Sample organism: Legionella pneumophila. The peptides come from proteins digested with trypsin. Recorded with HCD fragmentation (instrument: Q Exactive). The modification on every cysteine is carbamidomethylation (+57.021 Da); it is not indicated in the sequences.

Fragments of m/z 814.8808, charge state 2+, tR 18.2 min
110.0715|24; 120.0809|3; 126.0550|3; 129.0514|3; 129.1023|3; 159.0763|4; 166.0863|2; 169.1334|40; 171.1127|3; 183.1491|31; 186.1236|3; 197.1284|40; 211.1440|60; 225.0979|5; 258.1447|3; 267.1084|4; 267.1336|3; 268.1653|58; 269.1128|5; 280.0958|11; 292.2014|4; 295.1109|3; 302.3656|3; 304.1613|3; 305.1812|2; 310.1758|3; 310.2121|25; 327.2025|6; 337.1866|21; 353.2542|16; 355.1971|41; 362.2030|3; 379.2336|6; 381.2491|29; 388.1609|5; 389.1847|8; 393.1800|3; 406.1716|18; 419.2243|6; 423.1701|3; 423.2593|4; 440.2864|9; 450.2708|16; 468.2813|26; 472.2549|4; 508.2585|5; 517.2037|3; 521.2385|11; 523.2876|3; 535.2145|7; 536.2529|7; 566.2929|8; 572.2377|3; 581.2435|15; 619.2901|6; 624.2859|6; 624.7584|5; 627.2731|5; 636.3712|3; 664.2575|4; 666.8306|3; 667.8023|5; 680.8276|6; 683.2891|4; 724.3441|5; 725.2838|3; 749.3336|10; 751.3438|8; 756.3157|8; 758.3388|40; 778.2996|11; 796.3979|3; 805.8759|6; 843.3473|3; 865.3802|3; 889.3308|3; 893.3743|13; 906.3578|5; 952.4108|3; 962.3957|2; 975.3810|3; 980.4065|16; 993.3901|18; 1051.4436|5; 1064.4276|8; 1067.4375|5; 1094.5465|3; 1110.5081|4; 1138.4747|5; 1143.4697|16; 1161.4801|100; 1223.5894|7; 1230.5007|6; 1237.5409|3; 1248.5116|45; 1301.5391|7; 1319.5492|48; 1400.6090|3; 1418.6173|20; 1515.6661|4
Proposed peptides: {"IPVASPASQNEEHSY": 0.99}
Modifications: none; Molecular formula: C70H105N19O26; Monoisotopic mass: 1627.7478 Da; Bonds covered: 14 of 14; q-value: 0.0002; Observed mass: 1627.747 Da; Peptide ends: one end was not made by the enzyme; Order taken from the database: none
Fragment annotation:
mz,ion
269.1128,y2
406.1716,y3
535.2145,y4
664.2575,y5
778.2996,y6
906.3578,y7
993.3901,y8
1064.4276,y9
1161.4801,y10
581.2435,y10++
1248.5116,y11
624.7584,y11++
1319.5492,y12
1418.6173,y13
1515.6661,y14
758.3388,y14++
211.1440,b2
310.2121,b3
381.2491,b4
468.2813,b5
636.3712,b7
1094.5465,b11
1223.5894,b12
680.8276,b13++
724.3441,b14++
388.1609,y3-H2O
517.2037,y4-H2O
889.3308,y7-NH3
975.3810,y8-H2O
1143.4697,y10-H2O
572.2377,y10-H2O++
1230.5007,y11-H2O
1301.5391,y12-H2O
1400.6090,y13-H2O
749.3336,y14-H2O++
292.2014,b3-H2O
450.2708,b5-H2O
183.1491,a2
353.2542,a4
440.2864,a5
805.8759,p-H2O++
159.0763,int(AS)
169.1334,int(PV-CO)
171.1127,int(VA)
197.1284,int(PV)
225.0979,int(HS)
258.1447,int(VAS)
267.1084,int(EH)
268.1653,int(PVA)
355.1971,int(PVAS)
523.2876,int(PVASPA)
627.2731,int(PASQNE)
110.0715,imm. H